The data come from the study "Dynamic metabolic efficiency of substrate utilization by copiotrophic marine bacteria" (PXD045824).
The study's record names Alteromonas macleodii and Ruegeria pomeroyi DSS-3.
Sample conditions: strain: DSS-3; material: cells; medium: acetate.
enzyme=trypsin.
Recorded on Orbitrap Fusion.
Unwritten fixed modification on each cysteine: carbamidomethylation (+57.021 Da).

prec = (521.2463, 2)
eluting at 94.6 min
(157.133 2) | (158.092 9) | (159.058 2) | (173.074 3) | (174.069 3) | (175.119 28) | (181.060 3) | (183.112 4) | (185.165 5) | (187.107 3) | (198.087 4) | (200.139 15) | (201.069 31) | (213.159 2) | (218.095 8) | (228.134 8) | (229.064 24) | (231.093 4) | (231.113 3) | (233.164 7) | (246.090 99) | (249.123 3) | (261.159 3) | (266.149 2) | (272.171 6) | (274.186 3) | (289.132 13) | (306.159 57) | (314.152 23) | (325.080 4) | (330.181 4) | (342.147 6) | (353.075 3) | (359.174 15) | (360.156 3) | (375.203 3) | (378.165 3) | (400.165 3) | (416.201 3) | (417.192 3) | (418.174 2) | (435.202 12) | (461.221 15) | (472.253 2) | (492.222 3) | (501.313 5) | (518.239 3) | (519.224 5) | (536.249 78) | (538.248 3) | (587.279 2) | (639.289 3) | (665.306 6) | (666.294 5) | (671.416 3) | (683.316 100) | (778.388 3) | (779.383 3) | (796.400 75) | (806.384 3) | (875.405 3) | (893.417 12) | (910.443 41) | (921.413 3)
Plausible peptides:
* MNLFTEMR (prob. 99%)
Monoisotopic mass: 1040.4783 Da
Protein: Arginine--tRNA ligase (argS, Q5LQI6)
Protein's organism: Ruegeria pomeroyi
Stretches of unproven order: none
What each peak is: 158.09 is y1-NH3, 175.12 is y1, 200.14 is int. NL-CO, 218.10 is a2, 228.13 is int. NL, 229.06 is b2-NH3, 231.11 is int. FT-H2O, 233.16 is int. LF-CO, 246.09 is b2, 249.12 is int. FT, 261.16 is int. LF, 289.13 is y2-NH3, 306.16 is y2, 342.15 is b3-NH3, 359.17 is b3, 360.16 is int. FTE-H2O, 375.20 is int. NLF, 378.17 is int. FTE, 417.19 is y3-H2O, 418.17 is y3-NH3, 435.20 is y3, 518.24 is y4-H2O, 519.22 is y4-NH3, 536.25 is y4, 665.31 is y5-H2O, 666.29 is y5-NH3, 683.32 is y5, 778.39 is y6-H2O, 796.40 is y6, 893.42 is y7-NH3, 910.44 is y7